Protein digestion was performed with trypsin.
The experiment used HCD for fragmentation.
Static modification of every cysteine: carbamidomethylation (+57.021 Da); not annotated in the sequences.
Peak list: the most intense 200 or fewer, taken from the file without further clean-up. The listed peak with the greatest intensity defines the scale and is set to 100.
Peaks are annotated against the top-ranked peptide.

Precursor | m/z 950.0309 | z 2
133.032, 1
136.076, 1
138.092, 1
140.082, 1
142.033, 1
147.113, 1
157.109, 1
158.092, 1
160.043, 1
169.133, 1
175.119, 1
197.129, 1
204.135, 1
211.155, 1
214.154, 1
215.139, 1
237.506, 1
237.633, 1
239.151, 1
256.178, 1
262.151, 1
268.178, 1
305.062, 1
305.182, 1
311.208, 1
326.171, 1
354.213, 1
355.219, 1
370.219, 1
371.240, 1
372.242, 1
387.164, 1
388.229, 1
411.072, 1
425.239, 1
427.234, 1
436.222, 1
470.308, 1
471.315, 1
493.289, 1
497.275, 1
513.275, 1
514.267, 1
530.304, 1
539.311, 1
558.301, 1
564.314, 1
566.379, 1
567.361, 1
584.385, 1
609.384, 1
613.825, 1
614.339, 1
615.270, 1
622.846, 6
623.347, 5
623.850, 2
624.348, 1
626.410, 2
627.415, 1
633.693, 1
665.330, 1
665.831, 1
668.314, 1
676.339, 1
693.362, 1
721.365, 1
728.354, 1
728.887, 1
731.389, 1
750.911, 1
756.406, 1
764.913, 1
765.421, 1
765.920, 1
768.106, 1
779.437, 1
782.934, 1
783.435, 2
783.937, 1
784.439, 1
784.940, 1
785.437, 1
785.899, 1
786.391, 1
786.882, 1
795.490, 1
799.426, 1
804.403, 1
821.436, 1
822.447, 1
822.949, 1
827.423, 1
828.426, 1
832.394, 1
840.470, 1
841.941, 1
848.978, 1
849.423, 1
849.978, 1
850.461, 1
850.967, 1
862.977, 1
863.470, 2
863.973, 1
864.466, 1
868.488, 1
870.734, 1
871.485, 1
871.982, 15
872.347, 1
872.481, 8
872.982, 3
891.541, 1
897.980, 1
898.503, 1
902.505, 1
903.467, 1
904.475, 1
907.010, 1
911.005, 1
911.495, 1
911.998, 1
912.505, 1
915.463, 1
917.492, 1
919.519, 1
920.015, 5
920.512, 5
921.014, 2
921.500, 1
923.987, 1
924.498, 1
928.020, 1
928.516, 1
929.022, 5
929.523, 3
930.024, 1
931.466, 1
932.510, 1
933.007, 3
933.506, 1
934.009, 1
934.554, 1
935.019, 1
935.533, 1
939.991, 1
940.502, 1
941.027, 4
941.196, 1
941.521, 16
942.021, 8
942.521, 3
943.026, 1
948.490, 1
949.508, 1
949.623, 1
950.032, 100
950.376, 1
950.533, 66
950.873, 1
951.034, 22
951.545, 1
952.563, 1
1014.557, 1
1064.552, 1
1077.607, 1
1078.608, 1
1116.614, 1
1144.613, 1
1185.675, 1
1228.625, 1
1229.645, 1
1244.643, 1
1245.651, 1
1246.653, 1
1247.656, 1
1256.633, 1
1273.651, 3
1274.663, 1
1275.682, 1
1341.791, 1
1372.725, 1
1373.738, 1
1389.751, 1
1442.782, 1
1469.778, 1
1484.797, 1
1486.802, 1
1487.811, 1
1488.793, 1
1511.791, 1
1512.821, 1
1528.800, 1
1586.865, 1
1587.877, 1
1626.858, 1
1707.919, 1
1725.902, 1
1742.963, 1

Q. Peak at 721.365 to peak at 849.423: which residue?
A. The gap amounts to 128.058; the matching residue is glutamine (Q) at residue mass 128.059.

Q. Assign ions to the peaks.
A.
- y1 +R, 175.119
- y3 +PV, 371.240
- y5 +VR, 626.410
- y14, 1586.865
- y15 2+ +G, 822.447
- y16 +V, 1742.963
- y16 2+, 871.982
- b2 +RV, 256.178
- b4 +GG, 370.219
- b6 +ST, 558.301
- b7 +Y, 721.365
- b8 +Q, 849.423
- b11 +VPV, 1144.613
- b12 +E, 1273.651
- b13 +V, 1372.725
- b14 2+ +R, 764.913
- b16 2+ +PV, 862.977
- y1-H2O, 157.109
- y1-NH3, 158.092
- y3-NH3, 354.213
- y5-NH3, 609.384
- y8-NH3, 934.554
- y13-NH3, 1512.821
- y15-NH3, 1626.858
- y16-NH3 2+, 863.470
- b2-NH3, 239.151
- b8-NH3, 832.394
- b9-NH3, 931.466
- b10-H2O 2+, 514.267
- b12-NH3, 1256.633
- b14-NH3, 1511.791
- b14-NH3 2+, 756.406
- b16-NH3, 1707.919
- a6, 530.304
- a11, 1116.614
- precursor-H2O 2+, 941.027
- precursor-NH3 2+, 941.521
- precursor 2+, 950.032
- int VP-CO, 169.133
- int VP, 197.129
- int PVE, 326.171
- int VPVE, 425.239
- immonium Y, 136.076
- y3-NH3 isotope, 355.219
- y3 isotope, 372.242
- y5 isotope, 627.415
- b14 2+ isotope, 765.421
- b14 2+ 2nd isotope, 765.920
- y15 2+ isotope, 822.949
- y16-NH3 2+ isotope, 863.973
- y16 2+ isotope, 872.481
- y16 2+ 2nd isotope, 872.982
- precursor-NH3 2+ isotope, 942.021
- precursor-NH3 2+ 2nd isotope, 942.521
- precursor-NH3 2+ 3rd isotope, 943.026
- precursor 2+ isotope, 950.533
- precursor 2+ 2nd isotope, 951.034
- b12 isotope, 1274.663
- b13 isotope, 1373.738
- y14 isotope, 1587.877

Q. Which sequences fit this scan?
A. RVGGSTYQVPVEVRPVR, probability 0.99

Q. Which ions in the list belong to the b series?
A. b2, b4, b6, b7, b8, b11, b12, b13, b14 and b16.

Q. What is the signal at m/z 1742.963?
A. The annotation at m/z 1742.963 is y16, which stands for the last 16 residues (VGGSTYQVPVEVRPVR), charge 1+.

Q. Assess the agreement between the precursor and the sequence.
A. Since the calculated m/z is 950.0316, the error works out to -0.7 ppm.

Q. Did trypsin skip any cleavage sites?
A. Missed after R1; count 1.